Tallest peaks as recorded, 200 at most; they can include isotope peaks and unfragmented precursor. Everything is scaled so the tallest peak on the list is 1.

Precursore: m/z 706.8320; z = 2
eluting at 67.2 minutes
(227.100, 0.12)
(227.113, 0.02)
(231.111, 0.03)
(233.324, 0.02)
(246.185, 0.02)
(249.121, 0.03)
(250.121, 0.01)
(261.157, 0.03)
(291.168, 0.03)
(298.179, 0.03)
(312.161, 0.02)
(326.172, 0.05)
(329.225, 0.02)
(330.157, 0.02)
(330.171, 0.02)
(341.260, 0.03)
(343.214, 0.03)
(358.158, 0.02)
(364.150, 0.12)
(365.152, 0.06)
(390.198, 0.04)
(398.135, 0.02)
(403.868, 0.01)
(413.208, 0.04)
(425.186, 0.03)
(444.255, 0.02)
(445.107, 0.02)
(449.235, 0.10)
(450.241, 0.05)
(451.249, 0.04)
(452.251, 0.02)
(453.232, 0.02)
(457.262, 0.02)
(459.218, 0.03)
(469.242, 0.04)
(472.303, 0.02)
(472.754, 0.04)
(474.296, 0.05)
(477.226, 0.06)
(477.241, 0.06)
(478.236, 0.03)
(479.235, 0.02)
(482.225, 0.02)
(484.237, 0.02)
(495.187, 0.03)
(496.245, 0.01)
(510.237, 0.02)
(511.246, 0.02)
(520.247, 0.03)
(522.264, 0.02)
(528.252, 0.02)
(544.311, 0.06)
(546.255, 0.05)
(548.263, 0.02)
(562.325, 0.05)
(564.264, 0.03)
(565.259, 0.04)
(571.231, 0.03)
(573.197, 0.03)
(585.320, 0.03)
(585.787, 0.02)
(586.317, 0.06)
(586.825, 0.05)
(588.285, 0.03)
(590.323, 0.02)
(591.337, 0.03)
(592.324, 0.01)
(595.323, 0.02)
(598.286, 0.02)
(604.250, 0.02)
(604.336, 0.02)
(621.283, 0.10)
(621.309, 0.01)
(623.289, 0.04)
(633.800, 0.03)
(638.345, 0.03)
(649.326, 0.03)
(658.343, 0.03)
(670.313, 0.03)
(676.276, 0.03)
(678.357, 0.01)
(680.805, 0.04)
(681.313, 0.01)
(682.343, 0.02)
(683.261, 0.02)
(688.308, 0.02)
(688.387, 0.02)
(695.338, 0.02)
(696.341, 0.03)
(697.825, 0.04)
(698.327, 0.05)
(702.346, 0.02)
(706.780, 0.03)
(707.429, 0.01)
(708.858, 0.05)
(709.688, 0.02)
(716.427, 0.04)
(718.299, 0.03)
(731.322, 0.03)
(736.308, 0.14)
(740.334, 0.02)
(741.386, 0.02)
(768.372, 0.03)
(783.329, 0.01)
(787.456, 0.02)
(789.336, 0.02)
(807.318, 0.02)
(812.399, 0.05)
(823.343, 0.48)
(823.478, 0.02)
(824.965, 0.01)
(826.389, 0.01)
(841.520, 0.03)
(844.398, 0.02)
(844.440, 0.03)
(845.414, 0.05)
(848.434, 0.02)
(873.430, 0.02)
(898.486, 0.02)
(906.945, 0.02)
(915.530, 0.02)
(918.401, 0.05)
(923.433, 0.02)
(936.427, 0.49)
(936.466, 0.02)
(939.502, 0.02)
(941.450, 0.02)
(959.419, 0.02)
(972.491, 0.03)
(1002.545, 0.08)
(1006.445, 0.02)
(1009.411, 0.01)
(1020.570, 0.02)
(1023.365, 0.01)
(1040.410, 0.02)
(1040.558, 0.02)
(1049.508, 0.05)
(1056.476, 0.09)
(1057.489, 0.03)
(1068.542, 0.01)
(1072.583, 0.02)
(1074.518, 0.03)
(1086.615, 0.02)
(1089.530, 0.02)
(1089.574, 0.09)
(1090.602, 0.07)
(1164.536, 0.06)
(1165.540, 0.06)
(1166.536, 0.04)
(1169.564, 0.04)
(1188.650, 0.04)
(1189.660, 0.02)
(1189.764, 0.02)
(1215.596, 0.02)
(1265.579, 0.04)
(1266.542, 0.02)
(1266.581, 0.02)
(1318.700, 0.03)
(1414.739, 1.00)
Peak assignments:
261.157,y2
390.198,y3
477.226,y4
564.264,y5
621.283,y6
736.308,y7
823.343,y8
1049.508,y10
1164.536,y11
1265.579,y12
249.121,b2
364.150,b3
477.241,b4
590.323,b5
936.427,b9
1266.542,b12
546.255,y5-H2O
604.250,y6-NH3
718.299,y7-H2O
918.401,y9-H2O
231.111,b2-H2O
459.218,b4-H2O
449.235,a4
562.325,a5
697.825,precursor-H2O^2
698.327,precursor-NH3^2
365.152,b3 M+1
450.241,a4 M+1
1165.540,y11 M+1
1166.536,y11 M+2
1266.581,y12 M+1
Peptide: FTDILSDGSSENK (confidence 99%)
Mods: none | Calculated mass: 1411.6467 Da | Mass error: +1.9 ppm | Backbone bonds with an ion: 12 of 12 | Measured neutral mass: 1411.649 Da | Order taken from the database: none

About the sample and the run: Organism: Flavobacterium johnsoniae. Recorded for this sample: medium: CYE medium. The digestion used trypsin. Measurements were performed with timsTOF Pro as the instrument.